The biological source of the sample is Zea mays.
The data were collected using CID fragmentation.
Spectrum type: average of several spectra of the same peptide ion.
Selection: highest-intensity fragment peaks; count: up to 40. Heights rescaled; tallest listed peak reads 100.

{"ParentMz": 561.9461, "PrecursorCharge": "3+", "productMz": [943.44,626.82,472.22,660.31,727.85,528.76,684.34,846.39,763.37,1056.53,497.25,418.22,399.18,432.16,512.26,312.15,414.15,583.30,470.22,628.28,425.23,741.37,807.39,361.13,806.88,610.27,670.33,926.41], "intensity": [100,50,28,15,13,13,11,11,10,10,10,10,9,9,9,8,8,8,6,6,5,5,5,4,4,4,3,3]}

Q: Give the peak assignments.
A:
312.15 int. DPV
361.13 int. SASD
399.18 int. SDPV
414.15 b5-18
425.23 int. DPVI
432.16 b5
472.22 y7^2
497.25 y4
528.76 y8^2
610.27 b7-18
626.82 y10^2
628.28 b7
660.31 y5
684.34 y11^2
727.85 y12^2
741.37 b8
763.37 y13^2
806.88 y14^2
807.39 y14^2 isotope
846.39 y6
926.41 y7-17
943.44 y7
1056.53 y8

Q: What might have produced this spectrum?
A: ASASDPVIPWYHANR - near certain, 99%

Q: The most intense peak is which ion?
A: The peak at m/z 943.44 is y7: the last 7 residues (PWYHANR), charge 1+.

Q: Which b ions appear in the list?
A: b5, b7 and b8.

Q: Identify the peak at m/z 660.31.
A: The ion at m/z 660.31 is y5, corresponding to the last 5 residues (YHANR), charge 1+.